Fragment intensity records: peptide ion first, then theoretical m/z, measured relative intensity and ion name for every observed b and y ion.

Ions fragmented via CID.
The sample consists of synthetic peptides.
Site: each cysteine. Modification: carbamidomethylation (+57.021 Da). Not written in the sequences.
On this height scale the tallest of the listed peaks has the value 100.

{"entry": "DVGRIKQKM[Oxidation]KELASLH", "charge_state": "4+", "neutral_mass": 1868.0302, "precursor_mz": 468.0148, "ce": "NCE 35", "mzs": [135.08, 156.08, 178.60, 214.12, 214.62, 215.10, 223.81, 266.49, 266.49, 269.16, 270.66, 271.16, 272.12, 335.18, 335.21, 356.19, 358.20, 358.20, 399.23, 399.24, 400.89, 400.90, 427.23, 428.23, 443.92, 463.28, 472.75, 481.61, 505.29, 533.31, 534.30, 536.79, 536.80, 540.31, 541.31, 552.32, 571.99, 585.34, 600.82, 600.85, 665.37, 669.36, 669.40, 721.91, 757.43, 797.45, 797.46, 799.46, 800.95, 857.49, 925.56, 944.49], "intensities": [1, 14, 1, 1, 1, 4, 1, 1, 1, 3, 1, 1, 1, 1, 1, 5, 1, 1, 5, 5, 10, 10, 14, 5, 16, 1, 1, 6, 5, 3, 5, 6, 6, 12, 7, 100, 24, 4, 9, 9, 2, 7, 7, 2, 3, 1, 1, 1, 2, 1, 1, 1], "assignment": ["y2^2", "y1", "y3^2", "y4^2", "b4^2", "b2", "b6^3", "y7^3", "b7^3", "y2", "y5^2", "b5^2", "b3", "y6^2", "b6^2", "y3", "y9^3", "b9^3", "y7^2", "b7^2", "y10^3", "b10^3", "y4", "b4", "b11^3", "b8^2", "y8^2", "b12^3", "b13^3", "y13^3", "b14^3", "y9^2", "b9^2", "y5", "b5", "y14^3", "b15^3", "y15^3", "y10^2", "b10^2", "b11^2", "y6", "b6", "b12^2", "b13^2", "y7", "b7", "y13^2", "b14^2", "b15^2", "b8", "y8"]}

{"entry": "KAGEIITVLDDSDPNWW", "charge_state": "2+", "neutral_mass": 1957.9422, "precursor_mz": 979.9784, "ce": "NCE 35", "mzs": [386.20, 391.18, 463.29, 499.29, 505.22, 578.32, 602.27, 612.37, 621.83, 679.35, 713.42, 717.30, 784.89, 804.33, 812.49, 877.93, 919.36, 925.57, 1034.39, 1040.60, 1147.47, 1155.63, 1242.66, 1246.54, 1347.59, 1357.68, 1454.74, 1460.67, 1568.78, 1573.75, 1702.80, 1754.86, 1759.82, 1830.85], "intensities": [2, 7, 1, 8, 1, 1, 45, 29, 1, 1, 15, 6, 6, 6, 100, 53, 6, 44, 20, 19, 79, 13, 12, 13, 27, 82, 2, 7, 19, 2, 1, 1, 2, 1], "assignment": ["b4", "y2", "b9^2", "b5", "y3", "b11^2", "y4", "b6", "b12^2", "b13^2", "b7", "y5", "b15^2", "y6", "b8", "b16^2", "y7", "b9", "y8", "b10", "y9", "b11", "b12", "y10", "y11", "b13", "b14", "y12", "b15", "y13", "y14", "b16", "y15", "y16"]}

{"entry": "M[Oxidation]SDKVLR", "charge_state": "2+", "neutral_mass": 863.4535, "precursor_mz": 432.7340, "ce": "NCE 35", "mzs": [175.12, 235.07, 258.19, 288.20, 289.14, 315.70, 350.10, 359.22, 387.27, 478.20, 515.37, 577.27, 630.39, 690.35, 717.43], "intensities": [42, 23, 11, 45, 7, 9, 36, 23, 100, 7, 63, 11, 42, 23, 22], "assignment": ["y1", "b2", "y4^2", "y2", "b5^2", "y5^2", "b3", "y6^2", "y3", "b4", "y4", "b5", "y5", "b6", "y6"]}

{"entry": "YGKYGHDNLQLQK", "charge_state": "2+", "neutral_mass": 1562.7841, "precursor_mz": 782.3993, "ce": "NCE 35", "mzs": [221.09, 275.17, 349.19, 372.22, 388.26, 411.18, 468.20, 498.27, 512.25, 516.31, 569.27, 588.78, 608.31, 629.40, 645.32, 672.36, 700.87, 706.33, 709.35, 743.44, 821.36, 858.47, 935.40, 995.53, 1048.48, 1052.55, 1176.54, 1215.61, 1289.63, 1400.73, 1417.69], "intensities": [1, 7, 11, 1, 23, 1, 2, 9, 51, 13, 18, 16, 20, 12, 34, 72, 45, 31, 100, 64, 56, 36, 8, 30, 28, 82, 45, 64, 43, 2, 15], "assignment": ["b2", "y2", "b3", "y6^2", "y3", "b7^2", "b8^2", "y8^2", "b4", "y4", "b5", "b10^2", "y10^2", "y5", "b11^2", "y11^2", "y12^2", "b6", "b12^2", "y6", "b7", "y7", "b8", "y8", "b9", "y9", "b10", "y10", "b11", "y12", "b12"]}

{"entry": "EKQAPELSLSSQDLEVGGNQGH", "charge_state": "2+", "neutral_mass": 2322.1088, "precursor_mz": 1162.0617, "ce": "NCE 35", "mzs": [341.16, 386.20, 455.20, 457.24, 512.22, 554.29, 569.24, 577.27, 649.83, 664.30, 668.31, 683.34, 707.35, 763.89, 764.36, 796.42, 797.35, 820.90, 828.41, 883.45, 885.42, 906.45, 910.44, 933.95, 969.46, 991.99, 996.54, 1025.46, 1056.02, 1083.57, 1084.53, 1097.54, 1153.52, 1170.60, 1240.56, 1298.66, 1327.59, 1413.69, 1440.67, 1526.77, 1527.70, 1640.79, 1655.81, 1754.88, 1769.83, 1811.90, 1866.88, 1868.92, 1937.92, 1982.97], "intensities": [2, 3, 4, 8, 13, 2, 68, 2, 2, 1, 64, 5, 2, 3, 2, 12, 23, 2, 2, 7, 2, 2, 88, 22, 12, 6, 19, 49, 9, 16, 11, 33, 100, 2, 42, 15, 80, 46, 33, 16, 67, 29, 25, 37, 4, 7, 73, 7, 15, 7], "assignment": ["y3", "b3", "y4", "b4", "y5", "b5", "y6", "y11^2", "b12^2", "y13^2", "y7", "b6", "b13^2", "b14^2", "y15^2", "b7", "y8", "y16^2", "b15^2", "b8", "y17^2", "b17^2", "y9", "y18^2", "y19^2", "b19^2", "b9", "y10", "b20^2", "b10", "b21^2", "y21^2", "y11", "b11", "y12", "b12", "y13", "b13", "y14", "b14", "y15", "y16", "b15", "b16", "y17", "b17", "y18", "b18", "y19", "b19"]}

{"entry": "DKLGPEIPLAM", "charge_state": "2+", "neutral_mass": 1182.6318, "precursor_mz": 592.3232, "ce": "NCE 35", "mzs": [221.10, 244.13, 256.15, 320.67, 334.18, 357.21, 377.21, 414.23, 425.74, 431.23, 482.28, 511.29, 517.80, 534.81, 544.32, 640.33, 673.36, 753.41, 770.41, 827.43, 850.47, 940.52, 963.55, 1034.59, 1068.61], "intensities": [10, 4, 1, 1, 1, 5, 1, 11, 1, 85, 3, 2, 60, 1, 8, 7, 1, 100, 15, 13, 2, 18, 34, 32, 1], "assignment": ["y2", "b2", "b5^2", "b6^2", "y3", "b3", "b7^2", "b4", "b8^2", "y4", "b9^2", "b5", "b10^2", "y10^2", "y5", "b6", "y6", "b7", "y7", "y8", "b8", "y9", "b9", "b10", "y10"]}